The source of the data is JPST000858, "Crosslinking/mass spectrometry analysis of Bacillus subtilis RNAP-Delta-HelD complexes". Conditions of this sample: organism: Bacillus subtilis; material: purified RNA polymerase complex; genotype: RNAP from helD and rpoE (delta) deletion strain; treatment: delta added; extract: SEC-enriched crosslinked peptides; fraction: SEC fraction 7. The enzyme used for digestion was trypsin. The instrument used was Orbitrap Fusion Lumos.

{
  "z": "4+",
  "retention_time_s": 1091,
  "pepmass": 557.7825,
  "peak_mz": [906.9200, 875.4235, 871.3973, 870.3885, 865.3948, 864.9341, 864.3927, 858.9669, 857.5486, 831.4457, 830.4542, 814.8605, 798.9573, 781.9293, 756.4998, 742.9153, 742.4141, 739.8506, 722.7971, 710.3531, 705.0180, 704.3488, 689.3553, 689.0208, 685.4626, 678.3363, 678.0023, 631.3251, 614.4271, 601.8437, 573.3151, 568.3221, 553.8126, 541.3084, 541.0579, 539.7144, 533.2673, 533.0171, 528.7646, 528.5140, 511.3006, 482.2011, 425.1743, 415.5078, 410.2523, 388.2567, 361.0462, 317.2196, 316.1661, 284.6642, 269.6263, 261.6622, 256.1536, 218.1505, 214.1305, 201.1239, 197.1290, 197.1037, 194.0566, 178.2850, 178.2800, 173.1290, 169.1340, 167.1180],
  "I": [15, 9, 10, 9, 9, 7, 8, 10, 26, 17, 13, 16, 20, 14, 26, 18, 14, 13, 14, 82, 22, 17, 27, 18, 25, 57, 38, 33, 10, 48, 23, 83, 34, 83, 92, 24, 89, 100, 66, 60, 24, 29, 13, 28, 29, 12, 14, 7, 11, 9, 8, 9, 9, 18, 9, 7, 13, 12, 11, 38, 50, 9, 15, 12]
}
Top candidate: VPGVM(ox)HAC(cam)GHDGHTAALLAVAK
Estimated probability: 98%
Alternatives: none
Calculated monoisotopic mass: 2227.0990 Da
Precursor mass error: +0.8 ppm
Matched intensity: 33%
Cleavages seen: 11 of 21
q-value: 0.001
Neutral mass: 2227.101 Da
Stretches of unproven order: G3-M5, H6-H13, A21-K22
Assignments:
mz,ion
533.02,y21++++
533.27,y21++++ isotope
710.35,y21+++
678.34,y20+++ isotope
678.00,y20+++
756.50,y8
857.55,y9
685.46,y7
573.32,b6-CH4SO
218.15,y2
169.13,a2
197.13,b2
388.26,y4
614.43,y6
864.39,b17++
317.22,y3
864.93,y17++
201.12,y2-NH3